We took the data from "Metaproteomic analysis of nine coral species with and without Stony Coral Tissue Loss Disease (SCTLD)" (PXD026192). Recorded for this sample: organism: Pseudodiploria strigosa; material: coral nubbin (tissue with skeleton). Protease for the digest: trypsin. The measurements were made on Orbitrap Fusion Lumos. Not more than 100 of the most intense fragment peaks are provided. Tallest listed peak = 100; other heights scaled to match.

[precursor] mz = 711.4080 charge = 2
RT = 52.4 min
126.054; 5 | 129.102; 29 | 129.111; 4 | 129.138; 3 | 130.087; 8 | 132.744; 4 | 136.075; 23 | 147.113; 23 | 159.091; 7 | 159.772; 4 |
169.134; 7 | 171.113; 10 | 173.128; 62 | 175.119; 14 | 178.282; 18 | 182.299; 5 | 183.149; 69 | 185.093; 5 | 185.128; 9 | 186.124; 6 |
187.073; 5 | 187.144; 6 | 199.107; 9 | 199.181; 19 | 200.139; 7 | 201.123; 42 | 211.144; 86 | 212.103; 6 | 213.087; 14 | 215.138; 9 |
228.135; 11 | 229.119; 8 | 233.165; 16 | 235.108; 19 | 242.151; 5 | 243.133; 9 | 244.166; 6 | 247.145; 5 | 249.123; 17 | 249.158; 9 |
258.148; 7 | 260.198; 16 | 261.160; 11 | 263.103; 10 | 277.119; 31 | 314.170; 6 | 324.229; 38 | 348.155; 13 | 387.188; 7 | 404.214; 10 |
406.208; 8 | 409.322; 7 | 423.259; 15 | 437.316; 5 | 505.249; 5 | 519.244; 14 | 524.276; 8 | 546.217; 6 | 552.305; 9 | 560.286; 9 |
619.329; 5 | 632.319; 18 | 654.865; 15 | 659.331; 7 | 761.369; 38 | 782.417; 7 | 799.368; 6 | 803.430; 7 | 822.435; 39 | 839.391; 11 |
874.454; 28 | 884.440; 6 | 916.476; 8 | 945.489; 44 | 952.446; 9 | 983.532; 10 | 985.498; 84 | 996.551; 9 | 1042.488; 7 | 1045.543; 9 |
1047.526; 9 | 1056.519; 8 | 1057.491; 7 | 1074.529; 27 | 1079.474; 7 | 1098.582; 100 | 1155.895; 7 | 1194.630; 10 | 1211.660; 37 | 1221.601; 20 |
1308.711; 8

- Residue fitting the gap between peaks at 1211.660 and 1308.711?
  It works out to 97.051, which fits proline (P) (residue mass 97.053).

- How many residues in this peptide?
  Peptide length = 12 residues.

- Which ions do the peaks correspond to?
  147.113 (y1 +K), 260.198 (y2 +L), 423.259 (y3 +Y), 552.305 (y4 +E), 822.435 (y7 +GNV), 985.498 (y8 +Y), 1098.582 (y9 +L), 1211.660 (y10 +I), 1308.711 (y11 +P), 654.865 (y11^2), 211.144 (b2 +IP), 324.229 (b3 +I), 437.316 (b4 +L), 129.102 (y1-H2O), 130.087 (y1-NH3), 1194.630 (y10-NH3), 183.149 (a2), 201.123 (int VE-CO), 229.119 (int VE), 136.075 (imm Y)

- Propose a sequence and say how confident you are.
  IPILYGNVEYLK
Probability: 99%

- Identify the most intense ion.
  mz=1098.582; ion=y9; description=the last 9 residues (LYGNVEYLK), charge 1+

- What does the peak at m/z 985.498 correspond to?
  m/z 985.498: y8, the last 8 residues (YGNVEYLK), charge 1+.

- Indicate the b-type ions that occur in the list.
  b2, b3 and b4.